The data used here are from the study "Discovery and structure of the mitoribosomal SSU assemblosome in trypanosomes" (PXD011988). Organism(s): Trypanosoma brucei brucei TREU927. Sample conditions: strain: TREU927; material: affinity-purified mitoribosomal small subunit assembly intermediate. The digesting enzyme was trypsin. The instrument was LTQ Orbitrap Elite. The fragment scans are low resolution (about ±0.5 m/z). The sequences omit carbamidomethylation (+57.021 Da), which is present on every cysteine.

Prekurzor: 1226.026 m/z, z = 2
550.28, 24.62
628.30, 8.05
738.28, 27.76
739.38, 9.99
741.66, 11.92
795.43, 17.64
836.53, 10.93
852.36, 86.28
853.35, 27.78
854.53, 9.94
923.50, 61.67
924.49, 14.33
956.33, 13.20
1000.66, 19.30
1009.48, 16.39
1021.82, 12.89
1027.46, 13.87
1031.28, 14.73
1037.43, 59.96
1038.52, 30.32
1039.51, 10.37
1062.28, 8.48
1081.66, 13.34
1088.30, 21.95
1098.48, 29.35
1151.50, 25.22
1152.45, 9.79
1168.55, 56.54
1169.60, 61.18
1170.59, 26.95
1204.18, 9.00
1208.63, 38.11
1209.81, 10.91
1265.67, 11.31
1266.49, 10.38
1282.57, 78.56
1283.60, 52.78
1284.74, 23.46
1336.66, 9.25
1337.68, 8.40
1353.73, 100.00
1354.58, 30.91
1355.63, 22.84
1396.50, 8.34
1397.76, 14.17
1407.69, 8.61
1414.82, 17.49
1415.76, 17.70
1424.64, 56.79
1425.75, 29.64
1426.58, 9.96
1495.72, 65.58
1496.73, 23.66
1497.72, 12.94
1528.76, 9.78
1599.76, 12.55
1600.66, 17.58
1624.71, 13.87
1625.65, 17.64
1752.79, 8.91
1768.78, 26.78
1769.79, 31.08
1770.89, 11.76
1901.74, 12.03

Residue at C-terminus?
Arginine (R).

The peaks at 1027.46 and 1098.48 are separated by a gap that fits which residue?
Gap of 71.02 observed, consistent with residue mass 71.04 for alanine (A).

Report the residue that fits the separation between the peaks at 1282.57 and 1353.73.
The observed gap, 71.16, agrees with the residue mass of alanine (A), 71.04.

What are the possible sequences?
IYDQYGSEAAANMNAGGGMGGFGGR (99%)

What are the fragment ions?
550.28 (y6), 738.28 (y8), 739.38 (y8 isotope), 795.43 (y9), 852.36 (y10), 853.35 (y10 isotope), 923.50 (y11), 924.49 (y11 isotope), 956.33 (b8), 1009.48 (b9-H2O), 1027.46 (b9), 1037.43 (y12), 1038.52 (y12 isotope), 1098.48 (b10), 1151.50 (b11-H2O or y13-NH3), 1168.55 (y13), 1169.60 (b11 or y24++), 1282.57 (y14), 1353.73 (y15), 1354.58 (y15 isotope), 1424.64 (y16), 1425.75 (y16 isotope), 1495.72 (y17), 1496.73 (y17 isotope), 1528.76 (b14), 1599.76 (b15), 1624.71 (y18), 1752.79 (b18-H2O), 1768.78 (y20), 1769.79 (y20 isotope), 1901.74 (b19)

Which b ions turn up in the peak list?
b8, b9, b10, b14, b15 and b19.

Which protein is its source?
Chaperone protein DNAJ, putative (Tb09.211.3680, Q38DE1), residues 95 to 119.

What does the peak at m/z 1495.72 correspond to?
At m/z 1495.72: y17, corresponding to the last 17 residues (AAANMNAGGGMGGFGGR), charge 1+.